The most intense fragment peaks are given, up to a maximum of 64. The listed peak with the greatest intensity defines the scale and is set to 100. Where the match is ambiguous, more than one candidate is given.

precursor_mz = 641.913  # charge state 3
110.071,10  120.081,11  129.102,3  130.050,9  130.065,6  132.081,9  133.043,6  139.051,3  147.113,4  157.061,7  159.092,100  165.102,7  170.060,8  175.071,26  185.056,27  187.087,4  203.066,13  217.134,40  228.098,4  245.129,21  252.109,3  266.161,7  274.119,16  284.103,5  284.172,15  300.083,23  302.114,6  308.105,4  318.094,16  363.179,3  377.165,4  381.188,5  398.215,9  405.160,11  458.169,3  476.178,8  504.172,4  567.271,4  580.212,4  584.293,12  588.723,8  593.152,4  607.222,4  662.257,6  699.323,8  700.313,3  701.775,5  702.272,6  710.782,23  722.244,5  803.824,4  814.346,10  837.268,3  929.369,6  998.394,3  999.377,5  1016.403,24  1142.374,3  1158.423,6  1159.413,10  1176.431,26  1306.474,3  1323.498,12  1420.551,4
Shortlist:
1. DSDWPFC(cam)SDDDWNHK (prob. 0.99)
Elemental formula: C83H106N22O30S
Calculated mass: 1922.7166 Da
Explained intensity: 87%
Backbone bonds with an ion: 13 of 14
Source protein: Fibrinogen alpha chain (Fga, E9PV24)
Interpreted peaks: 147.113 y1 | 284.172 y2 | 398.215 y3 | 584.293 y4 | 699.323 y5 | 814.346 y6 | 929.369 y7 | 1016.403 y8 | 1176.431 y9 | 588.723 y9^2 | 1323.498 y10 | 662.257 y10^2 | 1420.551 y11 | 710.782 y11^2 | 803.824 y12^2 | 203.066 b2 | 318.094 b3 | 504.172 b4 | 129.102 y1-18 | 266.161 y2-18 | 381.188 y3-17 | 567.271 y4-17 | 998.394 y8-18 | 999.377 y8-17 | 1158.423 y9-18 | 1159.413 y9-17 | 580.212 y9-17^2 | 1306.474 y10-17 | 701.775 y11-18^2 | 702.272 y11-17^2 | 185.056 b2-18 | 300.083 b3-18 | 175.071 a2 | 476.178 a4 | 217.134 int(PF-28) | 245.129 int(PF) | 252.109 int(NH) | 274.119 int(DW-28) | 302.114 int(DW) | 308.105 int(FC(cam)) | 405.160 int(PFC(cam)) | 607.222 int(PFC(cam)SD) | 722.244 int(PFC(cam)SDD) | 110.071 immonium H | 120.081 immonium F | 133.043 immonium C(cam) | 159.092 immonium W

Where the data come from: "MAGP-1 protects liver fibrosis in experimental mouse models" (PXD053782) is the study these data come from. The sample was sourced from Mus musculus. The sample: material: liver extracellular matrix scaffold; genotype: wild type (Mfap2+/+ littermate); treatment: carbon tetrachloride (CCl4) injection; time: 8 weeks of CCl4; extract: decellularized insoluble matrix, in-solution digest. Protein cleavage by trypsin. Instrument = LTQ Orbitrap Elite; fragmentation = HCD.